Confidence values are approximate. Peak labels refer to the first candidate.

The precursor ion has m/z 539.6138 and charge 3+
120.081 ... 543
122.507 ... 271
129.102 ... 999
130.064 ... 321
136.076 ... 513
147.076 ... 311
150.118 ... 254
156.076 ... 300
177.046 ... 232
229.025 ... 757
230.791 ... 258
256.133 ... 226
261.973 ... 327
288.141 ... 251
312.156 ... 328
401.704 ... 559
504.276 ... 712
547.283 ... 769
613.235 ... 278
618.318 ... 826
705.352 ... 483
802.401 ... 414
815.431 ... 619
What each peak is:
| m/z | ion |
|---|---|
| 547.283 | y5 |
| 618.318 | y6 |
| 705.352 | y7 |
| 802.401 | y8 |
| 401.704 | y8^2 |
| 504.276 | b4 |
| 815.431 | b7 |
| 312.156 | int. PVD |
| 120.081 | F immonium |
Top candidate: KDFLPVDPSASN[Deamidated]GRI
Probability: 0.75
Close rivals: another sequence or form - 0.25

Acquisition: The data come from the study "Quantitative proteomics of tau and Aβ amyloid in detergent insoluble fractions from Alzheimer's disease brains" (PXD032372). The sample material stems from Homo sapiens. Experimental condition: material: frontal cortex; clinical group: Alzheimer's disease. The sample was digested using Lys-N. MS/MS on Orbitrap Eclipse, fragmentation by HCD.